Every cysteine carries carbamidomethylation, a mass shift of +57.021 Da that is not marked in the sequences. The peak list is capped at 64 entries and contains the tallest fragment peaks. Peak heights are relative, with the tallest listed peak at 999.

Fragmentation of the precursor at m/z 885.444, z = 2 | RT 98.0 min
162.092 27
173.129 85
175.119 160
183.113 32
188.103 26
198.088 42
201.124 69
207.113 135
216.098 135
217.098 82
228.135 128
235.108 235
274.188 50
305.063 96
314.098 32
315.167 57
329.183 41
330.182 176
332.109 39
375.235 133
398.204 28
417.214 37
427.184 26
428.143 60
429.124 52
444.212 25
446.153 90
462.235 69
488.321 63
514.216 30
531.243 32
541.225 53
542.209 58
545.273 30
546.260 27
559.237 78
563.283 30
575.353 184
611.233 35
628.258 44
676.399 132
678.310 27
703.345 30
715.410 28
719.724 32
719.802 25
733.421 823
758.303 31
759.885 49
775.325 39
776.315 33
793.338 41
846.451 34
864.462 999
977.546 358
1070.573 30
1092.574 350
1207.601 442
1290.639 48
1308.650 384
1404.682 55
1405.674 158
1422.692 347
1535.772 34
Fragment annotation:
- 175.119: y1 +R
- 274.188: y2 +V
- 375.235: y3 +T
- 488.321: y4 +L
- 575.353: y5 +S
- 676.399: y6 +T
- 733.421: y7 +G
- 864.462: y8 +M
- 977.546: y9 +I
- 1092.574: y10 +D
- 1207.601: y11 +D
- 1308.650: y12 +T
- 1422.692: y13 +N
- 1535.772: y14 +I
- 235.108: b2 +FS
- 462.235: b4 +IN
- 563.283: b5 +T
- 678.310: b6 +D
- 793.338: b7 +D
- 715.410: y7-H2O
- 846.451: y8-H2O
- 1290.639: y12-H2O
- 1404.682: y13-H2O
- 1405.674: y13-NH3
- 759.885: y14-NH3^2+
- 217.098: b2-H2O
- 330.182: b3-H2O
- 545.273: b5-H2O
- 546.260: b5-NH3
- 775.325: b7-H2O
- 776.315: b7-NH3
- 207.113: a2
- 173.129: int. SI-CO
- 183.113: int. SI-H2O
- 188.103: int. NT-CO
- 198.088: int. NT-H2O
- 201.124: int. SI
- 216.098: int. NT
- 228.135: int. IN
- 314.098: int. TDD-H2O
- 315.167: int. SIN
- 329.183: int. INT
- 332.109: int. TDD
- 444.212: int. INTD
- 446.153: int. NTDD
Candidates:
* FSINTDDIMGTSLTVR - very strong, 99%
Elemental formula: C75H124N20O27S | Theoretical neutral mass: 1768.8665 Da | Matched intensity: 89% | Bonds covered: 14 of 15 | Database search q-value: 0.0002 | From protein: Alpha-2-macroglobulin-P (A2m, Q6GQT1) | Protein positions: 413-428 | Organism: Mus musculus | Precursor neutral mass: 1768.873 Da

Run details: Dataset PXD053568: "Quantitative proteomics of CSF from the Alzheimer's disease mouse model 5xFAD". The biological source of the sample is Mus musculus. Sample details: material: cerebrospinal fluid. Digestion: trypsin. Spectra were acquired by HCD fragmentation; the instrument was Q Exactive HF.